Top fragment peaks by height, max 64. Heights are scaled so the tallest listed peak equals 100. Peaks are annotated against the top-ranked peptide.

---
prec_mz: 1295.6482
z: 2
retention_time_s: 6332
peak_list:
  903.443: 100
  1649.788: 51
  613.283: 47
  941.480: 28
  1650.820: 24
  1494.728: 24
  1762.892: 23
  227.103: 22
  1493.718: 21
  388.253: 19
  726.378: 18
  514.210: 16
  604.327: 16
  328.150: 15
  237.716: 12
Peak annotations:
* 388.253 = y4
* 604.327 = y6
* 903.443 = y9
* 1493.718 = y14
* 1649.788 = y16
* 1762.892 = y17
* 941.480 = b9
* 227.103 = internal-PE
* 328.150 = internal-PET
* 514.210 = internal-PETGE
* 613.283 = internal-PETGEV
* 1494.728 = y14 M+1
Likeliest peptide: SKPETGEVIGVFESVQPSDTDLGAK (highly likely)
Modifications: none
Calculated mass: 2589.2810 Da
Mass error: +0.3 ppm
Explained intensity: 88%
Organism: Glycine max
Neutral mass: 2589.282 Da
Stretches of unproven order: S1-V8, G10-V11, F12-Q16, P17-D19, T20-D21, L22-K25

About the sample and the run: Organism: Glycine max. Sample details: material: leaf; setting: growth chamber, vermiculite; time: 28 days after planting. The digestion used trypsin. MS instrument: Q Exactive HF.